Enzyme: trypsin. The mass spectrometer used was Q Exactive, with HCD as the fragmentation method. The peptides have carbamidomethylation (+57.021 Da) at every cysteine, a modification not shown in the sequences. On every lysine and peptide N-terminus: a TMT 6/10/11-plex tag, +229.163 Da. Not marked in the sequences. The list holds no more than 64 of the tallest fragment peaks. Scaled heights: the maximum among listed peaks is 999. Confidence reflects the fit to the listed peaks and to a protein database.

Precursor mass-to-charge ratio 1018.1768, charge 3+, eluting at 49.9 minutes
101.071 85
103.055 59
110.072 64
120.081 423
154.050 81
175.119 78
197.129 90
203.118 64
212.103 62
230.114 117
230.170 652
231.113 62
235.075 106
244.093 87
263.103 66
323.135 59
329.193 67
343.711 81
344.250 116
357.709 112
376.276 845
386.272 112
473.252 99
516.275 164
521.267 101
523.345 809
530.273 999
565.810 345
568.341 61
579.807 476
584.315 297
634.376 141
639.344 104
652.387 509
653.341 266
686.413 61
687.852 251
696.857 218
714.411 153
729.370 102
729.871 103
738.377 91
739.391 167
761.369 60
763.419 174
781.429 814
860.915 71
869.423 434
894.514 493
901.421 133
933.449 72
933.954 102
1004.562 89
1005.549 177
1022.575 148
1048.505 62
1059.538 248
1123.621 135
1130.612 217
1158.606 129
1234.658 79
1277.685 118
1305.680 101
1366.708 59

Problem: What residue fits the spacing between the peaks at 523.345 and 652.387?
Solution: Gap: 129.042 | Match: glutamate (E) | Residue mass: 129.043

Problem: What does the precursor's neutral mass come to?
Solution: 3051.509 Da, where the mass equals 3 times (m/z − 1.00728).

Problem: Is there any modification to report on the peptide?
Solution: Modified: yes (oxidation on M13 and deamidation on Q20).

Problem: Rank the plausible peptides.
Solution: RAGAEGSSNVFSM[Oxidation]FDQTQIQ[Deamidated]EFK, high

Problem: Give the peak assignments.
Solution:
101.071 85 imm. Q
103.055 59 n/a
110.072 64 n/a
120.081 423 imm. F
154.050 81 n/a
175.119 78 n/a
197.129 90 n/a
203.118 64 n/a
212.103 62 internal QT-H2O
230.114 117 internal QT
230.170 652 cleaved tag
231.113 62 n/a
235.075 106 internal SM[Oxidation]
244.093 87 internal DQ
263.103 66 internal FD
323.135 59 n/a
329.193 67 n/a
343.711 81 n/a
344.250 116 n/a
357.709 112 b5++
376.276 845 y1
386.272 112 b1
473.252 99 b8++
516.275 164 n/a
521.267 101 b9-H2O++
523.345 809 y2
530.273 999 b9++
565.810 345 n/a
568.341 61 b4-NH3
579.807 476 b10++
584.315 297 n/a
634.376 141 y3-H2O
639.344 104 n/a
652.387 509 y3
653.341 266 b11++
686.413 61 a5
687.852 251 b12-H2O++
696.857 218 b12++
714.411 153 b5
729.370 102 n/a
729.871 103 n/a
738.377 91 n/a
739.391 167 n/a
761.369 60 b13-H2O++
763.419 174 y4-H2O
781.429 814 y4
860.915 71 n/a
869.423 434 n/a
894.514 493 y5
901.421 133 b15++
933.449 72 n/a
933.954 102 n/a
1004.562 89 y6-H2O
1005.549 177 y6-NH3
1022.575 148 y6
1048.505 62 n/a
1059.538 248 b9
1123.621 135 y7
1130.612 217 a10
1158.606 129 b10
1234.658 79 y8-NH3
1277.685 118 a11
1305.680 101 b11
1366.708 59 y9